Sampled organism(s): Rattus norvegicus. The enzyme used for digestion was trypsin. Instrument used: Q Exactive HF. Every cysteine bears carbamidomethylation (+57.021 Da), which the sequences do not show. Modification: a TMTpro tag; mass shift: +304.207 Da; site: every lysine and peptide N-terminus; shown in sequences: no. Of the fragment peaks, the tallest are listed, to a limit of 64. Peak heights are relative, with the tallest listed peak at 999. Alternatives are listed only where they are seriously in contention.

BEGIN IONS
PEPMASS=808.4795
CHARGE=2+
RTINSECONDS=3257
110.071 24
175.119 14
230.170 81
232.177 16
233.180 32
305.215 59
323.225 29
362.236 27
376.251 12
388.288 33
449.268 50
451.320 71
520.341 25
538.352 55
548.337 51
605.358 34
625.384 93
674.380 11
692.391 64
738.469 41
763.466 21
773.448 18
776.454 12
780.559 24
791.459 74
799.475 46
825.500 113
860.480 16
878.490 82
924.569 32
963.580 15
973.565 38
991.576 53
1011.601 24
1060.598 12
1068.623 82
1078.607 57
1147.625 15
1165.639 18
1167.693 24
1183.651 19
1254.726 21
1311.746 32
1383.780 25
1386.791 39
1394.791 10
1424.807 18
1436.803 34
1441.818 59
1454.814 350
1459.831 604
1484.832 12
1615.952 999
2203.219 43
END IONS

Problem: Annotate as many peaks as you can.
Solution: 451.32 is y1 | 538.35 is y2 | 625.38 is y3 | 738.47 is y4 | 825.50 is y5 | 924.57 is y6 | 1011.60 is y7 | 1068.62 is y8 | 1167.69 is y9 | 1254.73 is y10 | 362.24 is b1 | 449.27 is b2 | 548.34 is b3 | 605.36 is b4 | 692.39 is b5 | 791.46 is b6 | 878.49 is b7 | 991.58 is b8 | 1078.61 is b9 | 1165.64 is b10 | 674.38 is b5-18 | 773.45 is b6-18 | 860.48 is b7-18 | 973.57 is b8-18 | 1060.60 is b9-18 | 1147.63 is b10-18 | 520.34 is a3 | 763.47 is a6 | 963.58 is a8 | 799.48 is prec-18(2+) | 1615.95 is prec | 305.22 is tag ion

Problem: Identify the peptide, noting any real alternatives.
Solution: GSVGSVSLSSK
Confidence: firm

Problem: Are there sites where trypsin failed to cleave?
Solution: Missed sites: 0.

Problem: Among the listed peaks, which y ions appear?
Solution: y1, y2, y3, y4, y5, y6, y7, y8, y9 and y10.